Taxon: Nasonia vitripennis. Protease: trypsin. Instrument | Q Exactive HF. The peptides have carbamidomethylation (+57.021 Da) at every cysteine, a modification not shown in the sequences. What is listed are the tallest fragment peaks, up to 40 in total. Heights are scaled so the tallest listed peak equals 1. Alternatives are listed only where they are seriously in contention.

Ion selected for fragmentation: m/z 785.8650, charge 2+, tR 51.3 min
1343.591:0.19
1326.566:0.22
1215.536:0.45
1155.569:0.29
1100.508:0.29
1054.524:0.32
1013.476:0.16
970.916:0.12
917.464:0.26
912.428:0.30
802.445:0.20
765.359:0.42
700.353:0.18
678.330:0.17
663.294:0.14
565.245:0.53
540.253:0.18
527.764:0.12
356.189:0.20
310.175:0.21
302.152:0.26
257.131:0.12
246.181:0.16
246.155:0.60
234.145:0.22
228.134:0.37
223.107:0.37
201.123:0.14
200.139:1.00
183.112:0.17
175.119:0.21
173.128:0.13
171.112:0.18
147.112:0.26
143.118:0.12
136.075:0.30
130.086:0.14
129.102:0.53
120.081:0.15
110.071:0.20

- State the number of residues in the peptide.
  14 amino acid residues.

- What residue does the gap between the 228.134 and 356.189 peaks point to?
  Difference 128.055, in line with glutamine (Q) (residue mass 128.059).

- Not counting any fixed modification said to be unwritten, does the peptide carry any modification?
  No, there is none to report.

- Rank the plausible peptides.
  NLQDSTFSISEDSK, high

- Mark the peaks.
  {"a2": 200.139, "y5": 565.245, "y1-H2O": 129.102, "y11": 1215.536, "y7": 765.359, "b2": 228.134, "y8": 912.428, "y10": 1100.508, "y1": 147.112, "y12-NH3": 1326.566, "y2": 234.145, "b3": 356.189, "y12": 1343.591, "y6": 678.330, "int(SI-H2O)": 183.112, "y9": 1013.476, "imm F": 120.081, "int(SI)": 201.123, "y12-H2O²⁺": 663.294, "y1-NH3": 130.086, "int(SI-CO)": 173.128}
Probably mixed in: AVMLTHDNLLTDAR/2 at m/z 785.40, with b2 171.112, y1 175.119, y2 246.155, b3 302.152, y7 802.445, y8 917.464, y9 1054.524, y10 1155.569